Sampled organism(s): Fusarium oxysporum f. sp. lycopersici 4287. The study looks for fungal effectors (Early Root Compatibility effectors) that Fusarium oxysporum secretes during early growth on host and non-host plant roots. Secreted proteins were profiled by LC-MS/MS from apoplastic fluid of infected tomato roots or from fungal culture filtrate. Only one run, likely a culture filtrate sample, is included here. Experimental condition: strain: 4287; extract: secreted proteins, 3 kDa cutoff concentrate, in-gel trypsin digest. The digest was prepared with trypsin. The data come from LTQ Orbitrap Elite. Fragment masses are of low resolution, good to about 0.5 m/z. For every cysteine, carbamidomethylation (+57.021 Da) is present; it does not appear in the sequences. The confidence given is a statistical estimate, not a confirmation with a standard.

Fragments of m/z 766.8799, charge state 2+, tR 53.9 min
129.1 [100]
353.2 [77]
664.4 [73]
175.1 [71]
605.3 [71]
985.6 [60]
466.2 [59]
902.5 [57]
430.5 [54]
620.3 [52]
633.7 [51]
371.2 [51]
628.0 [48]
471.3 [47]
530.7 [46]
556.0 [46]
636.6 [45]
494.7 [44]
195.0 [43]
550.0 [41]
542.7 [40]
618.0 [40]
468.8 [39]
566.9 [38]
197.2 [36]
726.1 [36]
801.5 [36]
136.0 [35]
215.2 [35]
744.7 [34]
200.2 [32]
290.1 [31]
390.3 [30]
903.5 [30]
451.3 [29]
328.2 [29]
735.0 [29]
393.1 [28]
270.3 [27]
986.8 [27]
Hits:
1. ELQIM(ox)THGIGFDR 99%
Elemental formula: C66H105N19O21S
Theoretical neutral mass: 1531.7453 Da
Mass error: -0.0 ppm
Matched intensity: 26%
Backbone bonds with an ion: 6 of 12
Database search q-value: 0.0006
Species: Fusarium oxysporum
Order taken from the database: E1-Q3, I4-M5, G8-F11
Fragment matches: y1+ +R = 175.1; y2+ +D = 290.1; y6+ = 664.4; y7+ +H = 801.5; y8+ +T = 902.5; b3+ +ELQ = 371.2; b3-H2O+ = 353.2; a2+ = 215.2; y8+ isotope = 903.5